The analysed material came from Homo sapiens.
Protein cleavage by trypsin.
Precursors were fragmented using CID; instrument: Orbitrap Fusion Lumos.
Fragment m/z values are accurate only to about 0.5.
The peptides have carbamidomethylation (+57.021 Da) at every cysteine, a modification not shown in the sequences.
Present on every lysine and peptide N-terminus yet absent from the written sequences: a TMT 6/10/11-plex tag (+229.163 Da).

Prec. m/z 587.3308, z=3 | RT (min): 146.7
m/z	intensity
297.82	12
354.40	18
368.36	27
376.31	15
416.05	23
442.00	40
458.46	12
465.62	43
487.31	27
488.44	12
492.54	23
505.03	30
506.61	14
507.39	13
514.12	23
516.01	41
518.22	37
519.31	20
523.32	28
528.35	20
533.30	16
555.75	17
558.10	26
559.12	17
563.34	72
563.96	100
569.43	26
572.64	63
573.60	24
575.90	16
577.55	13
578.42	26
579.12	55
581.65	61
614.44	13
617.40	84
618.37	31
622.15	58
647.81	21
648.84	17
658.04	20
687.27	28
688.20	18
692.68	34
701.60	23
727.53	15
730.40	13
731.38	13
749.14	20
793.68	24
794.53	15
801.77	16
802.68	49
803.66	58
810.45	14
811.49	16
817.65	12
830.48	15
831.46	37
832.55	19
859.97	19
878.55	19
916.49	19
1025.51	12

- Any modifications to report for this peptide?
  Negative.

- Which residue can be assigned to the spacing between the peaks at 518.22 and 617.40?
  A gap of 99.18 fits valine (V), residue mass 99.07.

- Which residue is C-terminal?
  R = arginine.

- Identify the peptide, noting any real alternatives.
  FQPDLVTIVDDLR
Est. probability: 99%

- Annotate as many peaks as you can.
  617.40 y5
563.34 b8-H2O++
572.64 b8++
581.65 parent-H2O+++
622.15 b9++
465.62 y8++ or b6++
516.01 b7++
831.46 y7
518.22 y4
692.68 y12++
618.37 y5 iso1
487.31 b2-H2O
793.68 b12++
832.55 y7 iso1
830.48 b5
730.40 y6